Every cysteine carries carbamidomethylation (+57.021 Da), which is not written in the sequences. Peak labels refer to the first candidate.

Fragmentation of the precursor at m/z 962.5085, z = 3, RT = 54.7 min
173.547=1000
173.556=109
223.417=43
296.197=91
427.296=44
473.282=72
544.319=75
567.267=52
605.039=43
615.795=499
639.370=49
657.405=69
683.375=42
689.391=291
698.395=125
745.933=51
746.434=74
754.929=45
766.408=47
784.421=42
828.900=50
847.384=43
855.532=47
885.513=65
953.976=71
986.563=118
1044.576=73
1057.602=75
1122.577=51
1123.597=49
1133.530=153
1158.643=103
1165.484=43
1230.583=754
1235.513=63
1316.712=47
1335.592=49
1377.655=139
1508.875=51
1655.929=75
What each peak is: 1133.530: y10; 567.267: y10^2+; 1230.583: y11 +P; 615.795: y11^2+; 1377.655: y12 +F; 427.296: b4; 698.395: b14^2+; 1508.875: b15 +L; 754.929: b15^2+; 1655.929: b16 +F; 296.197: b3-H2O; 639.370: b13-NH3^2+; 689.391: b14-H2O^2+; 745.933: b15-H2O^2+; 746.434: b15-NH3^2+
ID: LTVLGQPKSSPSVTLFPPSSEELETNK - 0.60

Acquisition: The sample is from Mus musculus. Proteins were cut into peptides with trypsin. Fragmentation: HCD; instrument: Orbitrap Fusion Lumos.